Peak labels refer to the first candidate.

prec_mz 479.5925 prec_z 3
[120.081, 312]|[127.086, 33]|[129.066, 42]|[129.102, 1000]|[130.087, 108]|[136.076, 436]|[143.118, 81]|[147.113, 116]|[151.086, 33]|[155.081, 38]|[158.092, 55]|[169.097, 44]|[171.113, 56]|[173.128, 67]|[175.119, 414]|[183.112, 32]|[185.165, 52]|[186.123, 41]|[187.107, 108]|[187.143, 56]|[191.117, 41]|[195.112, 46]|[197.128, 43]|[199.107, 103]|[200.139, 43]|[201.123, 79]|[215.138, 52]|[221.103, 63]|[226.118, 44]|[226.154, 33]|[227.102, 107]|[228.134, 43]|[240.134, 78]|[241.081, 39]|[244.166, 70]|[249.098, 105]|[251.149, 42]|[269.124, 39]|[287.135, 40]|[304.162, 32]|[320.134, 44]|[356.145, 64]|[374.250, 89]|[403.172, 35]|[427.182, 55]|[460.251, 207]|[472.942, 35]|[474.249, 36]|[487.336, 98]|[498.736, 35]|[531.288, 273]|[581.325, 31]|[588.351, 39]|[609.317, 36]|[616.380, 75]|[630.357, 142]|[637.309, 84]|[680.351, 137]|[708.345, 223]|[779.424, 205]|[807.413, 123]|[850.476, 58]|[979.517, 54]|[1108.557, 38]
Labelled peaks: immonium Y (136.076), y1 (175.119), y5 (531.288), b6 (708.345), y4 (460.251), a7 (779.424), y6 (630.357), a6 (680.351), b7 (807.413), b5 (637.309), y1-NH3 (158.092), VAG internal (228.134), y2-NH3 (287.135), b4 (474.249), a5 (609.317), y2 (304.162)
Plausible peptides:
#1 RPYGYAVVAGVER	99%
Mods: none | Chemical formula: C65H101N19O18 | Precursor mass error: -1.1 ppm | Share of listed intensity explained: 38% | Backbone bonds with an ion: 8 of 12 | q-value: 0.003 | Specificity: one end was not made by the enzyme

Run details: Cleavage enzyme: trypsin. Run on Q Exactive, fragmented with HCD.